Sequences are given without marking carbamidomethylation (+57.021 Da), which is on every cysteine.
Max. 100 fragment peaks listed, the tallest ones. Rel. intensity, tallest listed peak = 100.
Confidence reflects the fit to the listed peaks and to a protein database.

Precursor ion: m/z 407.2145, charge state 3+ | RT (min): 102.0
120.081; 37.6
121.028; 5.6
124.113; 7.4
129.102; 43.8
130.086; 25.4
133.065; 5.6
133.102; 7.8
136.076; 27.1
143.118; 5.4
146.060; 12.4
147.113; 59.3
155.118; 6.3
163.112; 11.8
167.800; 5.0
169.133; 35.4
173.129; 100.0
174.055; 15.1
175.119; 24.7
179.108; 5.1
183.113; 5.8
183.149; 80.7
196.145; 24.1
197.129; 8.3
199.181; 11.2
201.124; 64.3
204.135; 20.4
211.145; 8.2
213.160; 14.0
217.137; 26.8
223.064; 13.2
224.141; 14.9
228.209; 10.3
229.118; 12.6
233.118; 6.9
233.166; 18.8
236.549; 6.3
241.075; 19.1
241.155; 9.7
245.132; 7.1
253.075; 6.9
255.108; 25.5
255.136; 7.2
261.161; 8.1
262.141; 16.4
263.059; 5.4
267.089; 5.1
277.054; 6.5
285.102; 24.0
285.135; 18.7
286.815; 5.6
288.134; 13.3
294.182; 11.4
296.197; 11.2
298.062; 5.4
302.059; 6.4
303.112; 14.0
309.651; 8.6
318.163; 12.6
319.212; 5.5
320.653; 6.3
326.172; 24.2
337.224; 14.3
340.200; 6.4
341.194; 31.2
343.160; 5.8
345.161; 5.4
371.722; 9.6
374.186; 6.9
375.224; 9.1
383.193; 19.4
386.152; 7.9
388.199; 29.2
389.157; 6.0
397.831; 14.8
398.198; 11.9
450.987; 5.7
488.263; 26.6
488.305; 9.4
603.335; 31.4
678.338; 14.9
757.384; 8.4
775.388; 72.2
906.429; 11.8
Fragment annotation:
y1 +K 147.113
y2 +G 204.135
y3 +H 341.194
y4 +F 488.263
y5 +W[Trp->Kynurenin] 678.338
y6 +P 775.388
y6 2+ 388.199
y7 +M 906.429
b2 +LS 201.124
y1-H2O 129.102
y1-NH3 130.086
b2-H2O 183.113
b3-H2O 296.197
a2 173.129
imm. F 120.081
Hits:
1. LSLMPW[Trp->Kynurenin]FHGK: very likely, 90%
Mods: oxidation to kynurenine on W6
Monoisotopic mass: 1218.6220 Da
Matched intensity: 39%
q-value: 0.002
Residues whose order the peaks leave open: L1-S2

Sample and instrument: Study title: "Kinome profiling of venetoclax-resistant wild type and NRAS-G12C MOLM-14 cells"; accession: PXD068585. The specimen is from Homo sapiens. Cell lysates (1 mg protein) enriched on multiplexed kinase inhibitor beads, eluted, reduced/alkylated, trypsin digested, C18 desalted; 120-min C18 nanoLC gradient, Orbitrap DDA (HCD, 20 dependent scans). Sample conditions: strain: MOLM-14; material: cells; genotype: NRAS G12C; extract: multiplexed kinase inhibitor bead enrichment. Proteolysis: trypsin. Instrument: Q Exactive HF (fragmentation by HCD).